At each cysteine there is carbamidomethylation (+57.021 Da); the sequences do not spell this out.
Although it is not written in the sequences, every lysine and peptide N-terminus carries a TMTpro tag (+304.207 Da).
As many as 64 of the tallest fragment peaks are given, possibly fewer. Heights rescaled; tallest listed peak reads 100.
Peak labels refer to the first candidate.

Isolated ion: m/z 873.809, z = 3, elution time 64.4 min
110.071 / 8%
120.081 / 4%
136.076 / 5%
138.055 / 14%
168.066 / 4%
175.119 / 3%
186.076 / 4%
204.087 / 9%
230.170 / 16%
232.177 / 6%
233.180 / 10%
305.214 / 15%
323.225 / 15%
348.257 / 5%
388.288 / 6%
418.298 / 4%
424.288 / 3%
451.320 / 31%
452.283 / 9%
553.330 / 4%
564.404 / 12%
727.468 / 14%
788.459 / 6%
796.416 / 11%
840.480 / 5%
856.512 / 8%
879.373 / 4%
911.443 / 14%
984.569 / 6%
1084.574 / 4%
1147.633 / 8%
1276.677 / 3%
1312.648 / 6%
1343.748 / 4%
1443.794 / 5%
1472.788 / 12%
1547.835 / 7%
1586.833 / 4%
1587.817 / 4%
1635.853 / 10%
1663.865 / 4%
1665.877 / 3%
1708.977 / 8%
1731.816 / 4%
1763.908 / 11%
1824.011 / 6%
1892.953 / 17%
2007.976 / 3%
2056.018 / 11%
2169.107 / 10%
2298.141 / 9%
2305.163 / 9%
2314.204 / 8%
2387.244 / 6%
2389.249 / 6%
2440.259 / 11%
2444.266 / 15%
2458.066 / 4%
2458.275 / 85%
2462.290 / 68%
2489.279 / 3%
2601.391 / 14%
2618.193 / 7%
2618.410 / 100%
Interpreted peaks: 451.320 is y1, 564.404 is y2, 727.468 is y3, 856.512 is y4, 984.569 is y5, 1147.633 is y6, 1276.677 is y7, 1708.977 is y8, 1824.011 is y9, 1084.574 is y12++, 452.283 is b1, 553.330 is b2, 796.416 is b4, 911.443 is b5, 1343.748 is b6, 1472.788 is b7, 1635.853 is b8, 1763.908 is b9, 1892.953 is b10, 2056.018 is b11, 2169.107 is b12, 424.288 is a1, 120.081 is immonium F, 136.076 is immonium Y, 305.214 is tag ion
Top candidate: FTQDDKEYQEYLK 0.99
Molecular formula: C101[13C]21H186N20[15N]6O36 | Explained intensity: 32% | Bond coverage: 11 of 12 | Residues the ladder does not order: Q3-D4

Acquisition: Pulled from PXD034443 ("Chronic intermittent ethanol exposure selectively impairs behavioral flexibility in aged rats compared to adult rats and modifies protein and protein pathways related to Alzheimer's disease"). In terms of species, the sample is from Rattus norvegicus. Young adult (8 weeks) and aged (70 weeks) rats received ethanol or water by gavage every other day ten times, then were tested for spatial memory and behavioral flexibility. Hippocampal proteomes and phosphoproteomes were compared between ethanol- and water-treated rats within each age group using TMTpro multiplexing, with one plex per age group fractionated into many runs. Experimental condition: material: hippocampus; time: aged (70 weeks old at start); tmt mix: ethanol gavage and water gavage rats; fraction: 2. Cleavage enzyme: trypsin. The measurements were made on Q Exactive HF.